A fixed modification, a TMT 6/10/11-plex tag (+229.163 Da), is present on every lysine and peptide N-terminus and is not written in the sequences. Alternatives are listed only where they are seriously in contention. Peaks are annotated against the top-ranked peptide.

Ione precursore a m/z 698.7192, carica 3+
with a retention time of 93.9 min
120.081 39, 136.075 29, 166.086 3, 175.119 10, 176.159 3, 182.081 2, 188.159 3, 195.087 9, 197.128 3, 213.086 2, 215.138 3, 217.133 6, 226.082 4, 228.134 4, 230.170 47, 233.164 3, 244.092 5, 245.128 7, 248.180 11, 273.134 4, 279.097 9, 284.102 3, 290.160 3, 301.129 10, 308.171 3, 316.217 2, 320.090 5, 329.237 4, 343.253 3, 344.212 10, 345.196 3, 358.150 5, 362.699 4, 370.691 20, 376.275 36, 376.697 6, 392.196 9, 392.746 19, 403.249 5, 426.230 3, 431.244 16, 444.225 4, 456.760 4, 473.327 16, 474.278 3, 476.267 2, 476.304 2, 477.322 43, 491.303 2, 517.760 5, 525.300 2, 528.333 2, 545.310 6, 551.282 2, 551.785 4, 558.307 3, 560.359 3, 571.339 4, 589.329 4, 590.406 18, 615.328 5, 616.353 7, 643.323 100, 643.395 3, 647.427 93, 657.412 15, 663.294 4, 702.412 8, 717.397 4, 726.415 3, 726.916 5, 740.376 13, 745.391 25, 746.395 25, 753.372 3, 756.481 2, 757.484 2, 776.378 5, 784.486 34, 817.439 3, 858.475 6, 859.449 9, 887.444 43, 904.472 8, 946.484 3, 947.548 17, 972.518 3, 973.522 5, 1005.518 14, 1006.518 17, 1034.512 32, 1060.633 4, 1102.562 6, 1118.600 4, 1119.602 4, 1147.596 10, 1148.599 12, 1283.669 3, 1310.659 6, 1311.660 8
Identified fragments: 376.28: y(1) +K, 477.32: y(2) +T, 590.41: y(3) +I, 647.43: y(4) +G, 784.49: y(5) +H, 392.75: y(5)++, 947.55: y(6) +Y, 474.28: y(6)++, 1060.63: y(7) +I, 726.42: y(10)++ +PFF, 344.21: b(1) +N, 431.24: b(2) +S, 643.32: b(4) +PD, 740.38: b(5) +P, 887.44: b(6) +F, 1034.51: b(7) +F, 1147.60: b(8) +I, 1310.66: b(9) +Y, 316.22: a(1), 403.25: a(2), 615.33: a(4), 859.45: a(6), 1006.52: a(7), 1119.60: a(8), 195.09: int HG, 197.13: int IT-H2O, 213.09: int PD, 215.14: int IT, 217.13: int PF-CO, 245.13: int PF, 273.13: int YH-CO, 301.13: int YH, 308.17: int HGI, 358.15: int YHG, 392.20: int PFF, 120.08: immonium F, 136.08: immonium Y, 230.17: intact tag, 726.92: y(10)++ isotope, 1148.60: b(8) isotope, 1311.66: b(9) isotope
Sequences that fit:
  NSPDPFFIYHGITK (firm, 99%)
PTMs: only the fixed ones | Formula: C94[13C]8H150N20[15N]2O25 | Matched intensity: 69% | Cleavages seen: 12 of 13 | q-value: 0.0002 | Protein's organism: Drosophila melanogaster | Neutral mass: 2093.136 Da

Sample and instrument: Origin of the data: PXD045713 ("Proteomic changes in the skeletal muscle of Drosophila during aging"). Sample species: Drosophila melanogaster. Protein digestion was performed with trypsin. Precursors were fragmented using HCD; instrument: Orbitrap Fusion.